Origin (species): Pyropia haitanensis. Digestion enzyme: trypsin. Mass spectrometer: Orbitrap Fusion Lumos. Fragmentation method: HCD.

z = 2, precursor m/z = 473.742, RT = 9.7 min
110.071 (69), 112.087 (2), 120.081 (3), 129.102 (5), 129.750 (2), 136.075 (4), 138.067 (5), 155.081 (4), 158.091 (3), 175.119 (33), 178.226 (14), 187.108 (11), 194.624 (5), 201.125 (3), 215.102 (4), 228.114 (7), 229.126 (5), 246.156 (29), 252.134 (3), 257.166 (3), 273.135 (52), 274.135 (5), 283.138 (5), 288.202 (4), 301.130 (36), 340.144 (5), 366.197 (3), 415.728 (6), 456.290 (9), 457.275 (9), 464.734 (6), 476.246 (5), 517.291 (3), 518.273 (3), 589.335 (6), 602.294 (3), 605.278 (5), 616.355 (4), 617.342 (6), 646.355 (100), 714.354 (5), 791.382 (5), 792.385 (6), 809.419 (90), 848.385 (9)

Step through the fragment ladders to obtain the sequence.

With a charge of 2+, the precursor at m/z 473.742 amounts to 945.469 Da as a neutral molecule.

y series (read from the C-terminus; start 19.018, water plus a proton):
y1 175.119: +156.101 = R
y2 246.156: +71.037 = A
y4 476.246: +230.090 = a gap that may be E + T, or M + V (this step gives no order)
y5 589.335: +113.089 = L/I
y6 646.355: +57.020 = G
y7 809.419: +163.064 = Y
Mass difference, last y ion to MH+: 137.06 = H

Partial sequence: HYGL<230.090>AR. L stands for leucine or isoleucine, which have the same mass.

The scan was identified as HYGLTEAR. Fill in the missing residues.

TE weighs 230.090, for the gap of 230.090.
The peptide's calculated mass is 945.467 Da.

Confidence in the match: 0.99
Ion assignments: 110.071 H immonium; 112.087 R-NH3 immonium; 136.075 Y immonium; 158.091 y1-NH3; 175.119 y1; 229.126 y2-NH3; 246.156 y2; 273.135 a2; 301.130 b2; 340.144 b3-H2O; 464.734 p-H2O²⁺; 476.246 y4; 589.335 y5; 646.355 y6; 792.385 y7-NH3; 809.419 y7